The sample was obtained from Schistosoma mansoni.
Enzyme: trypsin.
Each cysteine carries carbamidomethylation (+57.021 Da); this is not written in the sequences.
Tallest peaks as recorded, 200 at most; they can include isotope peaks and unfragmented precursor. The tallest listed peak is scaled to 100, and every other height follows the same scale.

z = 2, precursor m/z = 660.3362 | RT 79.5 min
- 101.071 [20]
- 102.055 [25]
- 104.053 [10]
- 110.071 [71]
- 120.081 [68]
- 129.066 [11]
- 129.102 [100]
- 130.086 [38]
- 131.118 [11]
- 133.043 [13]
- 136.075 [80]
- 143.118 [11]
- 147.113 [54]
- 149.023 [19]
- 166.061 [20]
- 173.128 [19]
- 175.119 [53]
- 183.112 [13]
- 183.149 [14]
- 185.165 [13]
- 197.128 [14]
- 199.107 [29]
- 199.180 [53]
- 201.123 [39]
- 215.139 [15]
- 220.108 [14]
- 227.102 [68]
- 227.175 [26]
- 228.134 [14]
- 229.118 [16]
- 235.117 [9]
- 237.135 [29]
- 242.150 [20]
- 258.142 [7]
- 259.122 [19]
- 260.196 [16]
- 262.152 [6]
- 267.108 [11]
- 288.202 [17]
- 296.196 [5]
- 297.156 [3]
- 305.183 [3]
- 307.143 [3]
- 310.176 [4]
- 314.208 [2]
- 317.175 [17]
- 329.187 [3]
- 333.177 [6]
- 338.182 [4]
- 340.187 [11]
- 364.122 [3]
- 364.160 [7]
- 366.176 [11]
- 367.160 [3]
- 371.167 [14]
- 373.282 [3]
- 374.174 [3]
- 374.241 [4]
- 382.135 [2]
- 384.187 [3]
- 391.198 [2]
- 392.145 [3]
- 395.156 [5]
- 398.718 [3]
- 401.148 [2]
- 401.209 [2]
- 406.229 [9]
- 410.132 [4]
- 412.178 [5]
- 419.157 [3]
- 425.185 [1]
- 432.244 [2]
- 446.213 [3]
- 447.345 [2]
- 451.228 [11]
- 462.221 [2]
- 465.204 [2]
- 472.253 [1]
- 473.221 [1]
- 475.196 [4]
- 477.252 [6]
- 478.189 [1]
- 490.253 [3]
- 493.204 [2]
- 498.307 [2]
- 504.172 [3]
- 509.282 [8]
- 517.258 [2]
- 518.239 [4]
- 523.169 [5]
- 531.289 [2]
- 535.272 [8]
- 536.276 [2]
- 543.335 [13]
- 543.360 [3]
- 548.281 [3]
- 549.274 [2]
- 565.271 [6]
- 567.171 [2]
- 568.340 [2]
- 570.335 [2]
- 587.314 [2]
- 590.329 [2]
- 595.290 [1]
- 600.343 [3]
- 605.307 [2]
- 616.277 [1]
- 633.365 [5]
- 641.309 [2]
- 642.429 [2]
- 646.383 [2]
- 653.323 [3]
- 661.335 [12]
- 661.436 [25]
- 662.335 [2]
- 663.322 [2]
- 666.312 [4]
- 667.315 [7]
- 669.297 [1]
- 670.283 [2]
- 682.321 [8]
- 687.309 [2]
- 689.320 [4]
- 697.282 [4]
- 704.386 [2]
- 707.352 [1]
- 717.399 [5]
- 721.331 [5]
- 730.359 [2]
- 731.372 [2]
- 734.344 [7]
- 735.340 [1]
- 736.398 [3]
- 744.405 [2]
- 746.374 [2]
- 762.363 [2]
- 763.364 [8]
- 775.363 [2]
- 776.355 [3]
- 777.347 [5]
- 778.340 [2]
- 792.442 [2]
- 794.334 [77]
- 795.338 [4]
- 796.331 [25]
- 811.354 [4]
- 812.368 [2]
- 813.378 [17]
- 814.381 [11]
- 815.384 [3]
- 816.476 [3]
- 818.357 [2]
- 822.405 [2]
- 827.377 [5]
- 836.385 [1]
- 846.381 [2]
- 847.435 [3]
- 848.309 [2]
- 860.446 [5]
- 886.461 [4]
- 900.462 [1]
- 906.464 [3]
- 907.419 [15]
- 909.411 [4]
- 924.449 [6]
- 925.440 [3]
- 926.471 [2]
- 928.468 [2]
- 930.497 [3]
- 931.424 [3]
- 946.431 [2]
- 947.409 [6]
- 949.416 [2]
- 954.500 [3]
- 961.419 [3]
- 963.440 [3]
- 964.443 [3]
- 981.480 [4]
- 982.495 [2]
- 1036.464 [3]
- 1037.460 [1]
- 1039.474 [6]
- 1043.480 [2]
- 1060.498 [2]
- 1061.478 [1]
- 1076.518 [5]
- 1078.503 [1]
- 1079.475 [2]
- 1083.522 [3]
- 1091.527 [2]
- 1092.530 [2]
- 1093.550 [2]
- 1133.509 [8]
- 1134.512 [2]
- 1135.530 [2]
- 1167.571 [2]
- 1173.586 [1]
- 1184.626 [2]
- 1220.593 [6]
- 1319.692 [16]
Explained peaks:
147.113 → y1 +K
260.196 → y2 +L
373.282 → y3 +L
633.365 → y5 +ME
954.500 → y8 +YSA
1083.522 → y9 +E
1220.593 → y10 +H
237.135 → b2 +VH
366.176 → b3 +E
616.277 → b5 +YS
687.309 → b6 +A
818.357 → b7 +M
947.409 → b8 +E
129.102 → y1-H2O
130.086 → y1-NH3
669.297 → b6-H2O
465.204 → b8-H2O++
338.182 → a3
374.174 → internal-MEL
419.157 → internal-SAME
102.055 → immonium E
104.053 → immonium M
110.071 → immonium H
136.075 → immonium Y
Candidate peptides: {"VHEYSAMELLK": "99%"}
Mods: none; Formula: C59H94N14O18S; Calculated monoisotopic mass: 1318.6591 Da; Precursor error: -1.0 ppm; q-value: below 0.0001; Protein match: Succinate--CoA ligase [ADP-forming] subunit beta, mitochondrial (A0A3Q0KS94); Species: Schistosoma mansoni; Neutral mass: 1318.658 Da; Stretches of unproven order: Y4-S5